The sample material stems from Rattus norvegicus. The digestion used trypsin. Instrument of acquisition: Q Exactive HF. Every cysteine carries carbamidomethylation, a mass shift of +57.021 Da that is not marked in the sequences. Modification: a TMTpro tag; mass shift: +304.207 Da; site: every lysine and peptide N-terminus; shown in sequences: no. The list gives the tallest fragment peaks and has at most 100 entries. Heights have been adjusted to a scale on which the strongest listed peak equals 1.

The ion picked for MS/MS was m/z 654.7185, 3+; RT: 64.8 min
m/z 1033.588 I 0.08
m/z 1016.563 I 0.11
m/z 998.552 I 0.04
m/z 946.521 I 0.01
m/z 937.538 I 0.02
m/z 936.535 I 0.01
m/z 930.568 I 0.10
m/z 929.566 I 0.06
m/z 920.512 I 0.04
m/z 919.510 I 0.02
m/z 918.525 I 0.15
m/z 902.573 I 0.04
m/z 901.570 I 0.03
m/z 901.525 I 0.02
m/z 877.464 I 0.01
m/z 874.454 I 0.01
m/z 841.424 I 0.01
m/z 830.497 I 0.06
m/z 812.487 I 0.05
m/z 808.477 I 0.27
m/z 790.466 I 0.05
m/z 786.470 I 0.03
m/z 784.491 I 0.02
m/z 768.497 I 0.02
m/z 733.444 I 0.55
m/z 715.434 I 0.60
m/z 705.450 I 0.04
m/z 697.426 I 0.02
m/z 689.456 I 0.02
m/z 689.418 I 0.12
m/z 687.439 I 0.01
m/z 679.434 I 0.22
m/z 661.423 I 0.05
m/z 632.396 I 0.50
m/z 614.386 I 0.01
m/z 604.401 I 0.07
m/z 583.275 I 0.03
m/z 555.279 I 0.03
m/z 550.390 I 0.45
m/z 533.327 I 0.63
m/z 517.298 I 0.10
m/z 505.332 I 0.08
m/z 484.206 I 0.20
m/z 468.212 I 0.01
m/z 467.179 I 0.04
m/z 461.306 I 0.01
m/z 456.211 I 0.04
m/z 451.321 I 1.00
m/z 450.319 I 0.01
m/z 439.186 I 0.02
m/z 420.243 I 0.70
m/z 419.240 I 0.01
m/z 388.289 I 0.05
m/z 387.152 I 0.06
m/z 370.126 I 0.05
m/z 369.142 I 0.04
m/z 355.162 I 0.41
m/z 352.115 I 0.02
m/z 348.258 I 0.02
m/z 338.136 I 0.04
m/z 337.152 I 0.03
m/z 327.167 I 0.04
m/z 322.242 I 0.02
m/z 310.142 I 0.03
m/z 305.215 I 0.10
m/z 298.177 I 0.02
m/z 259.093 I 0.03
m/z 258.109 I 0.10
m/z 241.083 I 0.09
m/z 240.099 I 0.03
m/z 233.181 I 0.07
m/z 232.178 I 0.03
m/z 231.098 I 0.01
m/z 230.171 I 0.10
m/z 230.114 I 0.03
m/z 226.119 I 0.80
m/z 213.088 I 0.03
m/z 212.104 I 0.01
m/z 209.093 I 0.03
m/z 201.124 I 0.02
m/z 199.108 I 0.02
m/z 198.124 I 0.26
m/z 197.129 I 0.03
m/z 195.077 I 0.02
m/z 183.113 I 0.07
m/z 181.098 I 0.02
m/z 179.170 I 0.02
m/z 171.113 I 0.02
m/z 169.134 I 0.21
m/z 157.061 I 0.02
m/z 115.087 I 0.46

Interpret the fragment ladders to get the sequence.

The precursor's neutral mass is 1961.134 Da, given m/z 654.7185 and charge 3+.

The y ions, taken from the C-terminus, build up from water plus a proton (19.018):
y1 451.321: +432.303 = K(+304.21)
y2 550.390: +99.069 = V
y3 679.434: +129.044 = E
y4 808.477: +129.043 = E
y5 936.535: +128.058 = Q
y6 1033.588: +97.053 = P
Step from the final y ion to the whole peptide (MH+): 928.55 = an open gap

In the b series, reading runs from the N-terminus and begins at a proton (1.007):
b1 420.243: +419.236 = D with the terminal +304.21
b2 533.327: +113.084 = L/I
b3 632.396: +99.069 = V
b4 733.444: +101.048 = T
b5 830.497: +97.053 = P
b6 929.566: +99.069 = V

The peptide that matches is DIVTPVPQEEVK, with a calculated mass of 1961.133 Da. The ladders do not distinguish L from I.

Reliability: 0.99
Assignments:
* 451.32 = y1
* 550.39 = y2
* 679.43 = y3
* 808.48 = y4
* 936.54 = y5
* 1033.59 = y6
* 517.30 = y6^2
* 420.24 = b1
* 533.33 = b2
* 632.40 = b3
* 733.44 = b4
* 830.50 = b5
* 929.57 = b6
* 661.42 = y3-H2O
* 790.47 = y4-H2O
* 918.53 = y5-H2O
* 919.51 = y5-NH3
* 1016.56 = y6-NH3
* 614.39 = b3-H2O
* 715.43 = b4-H2O
* 812.49 = b5-H2O
* 505.33 = a2
* 604.40 = a3
* 705.45 = a4
* 901.57 = a6
* 169.13 = internal PV-CO
* 171.11 = internal TP-CO
* 181.10 = internal TP-H2O
* 183.11 = internal VT-H2O
* 197.13 = internal PV
* 198.12 = internal PQ-CO
* 199.11 = internal TP
* 201.12 = internal VT
* 226.12 = internal PQ
* 230.11 = internal QE-CO
* 231.10 = internal EE-CO
* 240.10 = internal QE-H2O
* 241.08 = internal EE-H2O
* 258.11 = internal QE
* 259.09 = internal EE
* 298.18 = internal VTP
* 337.15 = internal PQE-H2O
* 355.16 = internal PQE
* 369.14 = internal QEE-H2O
* 387.15 = internal QEE
* 484.21 = internal PQEE
* 583.28 = internal PQEEV
* 305.22 = tag ion